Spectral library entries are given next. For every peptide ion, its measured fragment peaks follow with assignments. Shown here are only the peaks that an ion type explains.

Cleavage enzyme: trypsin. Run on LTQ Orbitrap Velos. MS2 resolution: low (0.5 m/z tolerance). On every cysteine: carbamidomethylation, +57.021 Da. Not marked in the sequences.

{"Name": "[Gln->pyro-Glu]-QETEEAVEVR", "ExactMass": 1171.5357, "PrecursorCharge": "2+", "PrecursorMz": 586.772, "x": [175.1, 274.2, 342.2, 403.2, 404.2, 453.2, 471.3, 502.3, 503.3, 573.4, 577.5, 600.2, 671.3, 672.2, 702.4, 770.3, 771.3, 899.3, 900.3, 998.4, 999.4], "int": [6.0, 13.9, 5.9, 100.0, 9.4, 9.1, 13.1, 30.0, 6.4, 28.3, 71.6, 8.0, 34.4, 6.6, 16.7, 87.0, 20.4, 16.8, 4.6, 18.7, 6.8], "annotation": ["y1", "y2", "b3", "y3", "y3 iso1", "b4-18", "b4", "y4", "y4 iso1", "y5", "prec-18^2", "b5", "b6", "b6 iso1", "y6", "b7", "b7 iso1", "b8", "b8 iso1", "b9", "b9 iso1"]}
Est. probability: 99%

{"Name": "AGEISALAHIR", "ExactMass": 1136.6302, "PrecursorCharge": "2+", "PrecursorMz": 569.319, "x": [258.1, 288.2, 343.2, 371.2, 425.3, 426.3, 496.4, 497.4, 505.4, 511.3, 529.2, 609.4, 610.4, 624.4, 680.5, 681.4, 713.5, 714.4, 767.5, 768.4, 850.4, 880.5, 881.6, 963.5], "int": [19.2, 14.0, 11.9, 8.3, 35.9, 8.6, 67.7, 19.2, 16.9, 14.5, 17.1, 40.6, 16.4, 10.7, 46.3, 16.9, 16.1, 9.1, 100.0, 39.4, 13.7, 12.1, 8.2, 12.7], "annotation": ["b3", "y2", "a4", "b4", "y3", "y3 iso1", "y4", "y4 iso1", "y9^2", "b6-18", "b6", "y5", "y5 iso1", "b7-18", "y6", "y6 iso1", "b8", "b8 iso1", "y7", "y7 iso1", "b9", "y8", "y8 iso1", "b10"]}
Est. probability: 99%

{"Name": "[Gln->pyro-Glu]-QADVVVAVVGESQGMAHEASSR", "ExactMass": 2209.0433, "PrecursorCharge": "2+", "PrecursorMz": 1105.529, "x": [397.3, 496.3, 595.4, 666.4, 686.4, 757.4, 765.6, 808.6, 945.4, 946.6, 1119.6, 1160.7, 1346.6, 1347.6, 1445.6, 1446.6], "int": [16.8, 41.3, 38.1, 52.8, 21.3, 23.5, 25.9, 18.0, 31.3, 20.7, 100.0, 24.6, 65.5, 38.3, 38.7, 30.2], "annotation": ["b4", "b5", "b6", "b7", "y6", "y7", "b8", "y16^2", "y9", "y9 iso1", "b12-18", "y11", "y13", "y13 iso1", "y14", "y14 iso1"]}
Est. probability: 99%